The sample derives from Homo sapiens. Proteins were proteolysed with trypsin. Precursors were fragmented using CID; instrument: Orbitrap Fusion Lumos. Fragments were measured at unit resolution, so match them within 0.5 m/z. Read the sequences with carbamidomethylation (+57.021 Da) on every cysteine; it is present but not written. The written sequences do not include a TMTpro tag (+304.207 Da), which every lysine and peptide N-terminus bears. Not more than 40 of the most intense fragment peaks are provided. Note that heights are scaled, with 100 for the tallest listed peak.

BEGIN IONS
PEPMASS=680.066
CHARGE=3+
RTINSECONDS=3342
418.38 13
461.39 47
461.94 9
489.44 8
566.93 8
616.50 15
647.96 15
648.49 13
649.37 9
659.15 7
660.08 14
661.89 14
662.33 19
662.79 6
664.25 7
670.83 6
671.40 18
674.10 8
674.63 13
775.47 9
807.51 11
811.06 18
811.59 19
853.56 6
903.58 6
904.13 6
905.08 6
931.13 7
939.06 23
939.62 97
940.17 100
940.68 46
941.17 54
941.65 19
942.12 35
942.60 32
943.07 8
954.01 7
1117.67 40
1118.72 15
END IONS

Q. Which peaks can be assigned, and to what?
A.
| m/z | ion |
|---|---|
| 461.39 | y4 or a2 |
| 1117.67 | y11 |
| 811.06 | y13++ |
| 1118.72 | y11 isotope |
| 616.50 | b6++ |
| 660.08 | b7++ |
| 418.38 | b1 |
| 807.51 | y8 |
| 649.37 | y6 |
| 775.47 | y12++ |
| 566.93 | b5++ |
| 489.44 | b2 |
| 853.56 | b11++ |

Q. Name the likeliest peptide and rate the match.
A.
1. IAKPNVSASTQASR (99%)